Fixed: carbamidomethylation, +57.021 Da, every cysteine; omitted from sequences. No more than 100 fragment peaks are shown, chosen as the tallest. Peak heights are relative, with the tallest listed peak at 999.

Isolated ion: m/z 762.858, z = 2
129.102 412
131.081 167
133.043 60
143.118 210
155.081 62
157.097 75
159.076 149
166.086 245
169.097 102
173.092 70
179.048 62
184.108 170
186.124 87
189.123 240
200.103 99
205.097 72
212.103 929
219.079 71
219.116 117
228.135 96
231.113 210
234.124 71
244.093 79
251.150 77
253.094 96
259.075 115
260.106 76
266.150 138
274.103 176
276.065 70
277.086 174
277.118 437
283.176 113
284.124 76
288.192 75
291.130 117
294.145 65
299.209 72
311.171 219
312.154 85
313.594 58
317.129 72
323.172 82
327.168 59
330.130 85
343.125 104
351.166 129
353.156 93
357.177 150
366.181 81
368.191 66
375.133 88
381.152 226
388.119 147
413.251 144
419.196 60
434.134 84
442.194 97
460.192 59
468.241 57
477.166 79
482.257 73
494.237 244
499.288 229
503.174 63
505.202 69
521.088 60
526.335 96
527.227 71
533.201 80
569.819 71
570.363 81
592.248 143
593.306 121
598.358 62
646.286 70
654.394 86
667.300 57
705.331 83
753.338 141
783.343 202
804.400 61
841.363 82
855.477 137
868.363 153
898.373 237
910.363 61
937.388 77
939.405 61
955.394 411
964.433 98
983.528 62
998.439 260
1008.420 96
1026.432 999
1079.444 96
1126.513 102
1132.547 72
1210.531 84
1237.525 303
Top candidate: SADCVLHDGAPNVGL (0.99)
Mods: only the fixed ones
Formula: C63H101N19O23S
Share of listed intensity explained: 34%
Backbone bonds with an ion: 11 of 14
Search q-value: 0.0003
Neutral mass: 1523.701 Da
Annotation: 131.081 (a2), 133.043 (immonium C(cam)), 159.076 (b2), 189.123 (y2), 244.093 (internal-DGA), 274.103 (b3), 288.192 (y3), 311.171 (internal-PNV), 368.191 (internal-PNVG), 375.133 (internal-DCV), 381.152 (internal-HDGA), 434.134 (b4), 482.257 (y5-NH3), 499.288 (y5), 533.201 (b5), 646.286 (b6), 783.343 (b7), 898.373 (b8), 937.388 (b9-H2O), 955.394 (b9), 998.439 (a10), 1008.420 (b10-H2O), 1026.432 (b10), 1237.525 (b12)

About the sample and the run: Sample organism: Caenorhabditis elegans. Sample details: strain: syp-4::ha(ie29); gfp::cosa-1(meIs8); genotype: HA-tagged SYP-4, GFP-tagged COSA-1; material: meiotic nuclei from germline; time: young adult (48 hours after L1); medium: peptone-enriched nematode growth medium with E. coli OP50; treatment: bait: anti-HA antibody (SYP-4::HA); extract: anti-HA immunoprecipitation, in-gel digestion. Proteins were proteolysed with chymotrypsin.